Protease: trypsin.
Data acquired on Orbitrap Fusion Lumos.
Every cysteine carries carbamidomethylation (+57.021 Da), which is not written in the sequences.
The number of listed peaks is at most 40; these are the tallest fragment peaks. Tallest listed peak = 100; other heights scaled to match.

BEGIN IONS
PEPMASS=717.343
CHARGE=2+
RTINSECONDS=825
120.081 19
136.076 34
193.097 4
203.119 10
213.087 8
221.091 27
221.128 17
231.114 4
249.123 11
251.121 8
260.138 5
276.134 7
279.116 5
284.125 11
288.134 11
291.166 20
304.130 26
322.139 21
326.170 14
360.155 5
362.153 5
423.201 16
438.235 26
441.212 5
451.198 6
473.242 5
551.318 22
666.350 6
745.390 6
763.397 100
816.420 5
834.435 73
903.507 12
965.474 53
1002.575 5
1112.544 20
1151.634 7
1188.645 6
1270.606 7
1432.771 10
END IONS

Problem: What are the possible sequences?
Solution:
* YGTFMAPDLFGSK 99%

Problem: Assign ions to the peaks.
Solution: y3 at 291.17, y4 at 438.24, y5 at 551.32, y6 at 666.35, y7 at 763.40, y8 at 834.44, y9 at 965.47, y10 at 1112.54, y12 at 1270.61, b2 at 221.09, b3 at 322.14, y7-H2O at 745.39, y8-H2O at 816.42, b3-H2O at 304.13, b4-H2O at 451.20, a2 at 193.10, int. PD at 213.09, int. TF-CO at 221.13, int. TF-H2O at 231.11, int. TF at 249.12, int. FM-CO at 251.12, int. FM at 279.12, int. APD at 284.13, int. PDL at 326.17, int. PDLF at 473.24, F immonium at 120.08, Y immonium at 136.08

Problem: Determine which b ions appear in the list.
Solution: b2 and b3.

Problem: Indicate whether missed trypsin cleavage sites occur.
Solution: There are none.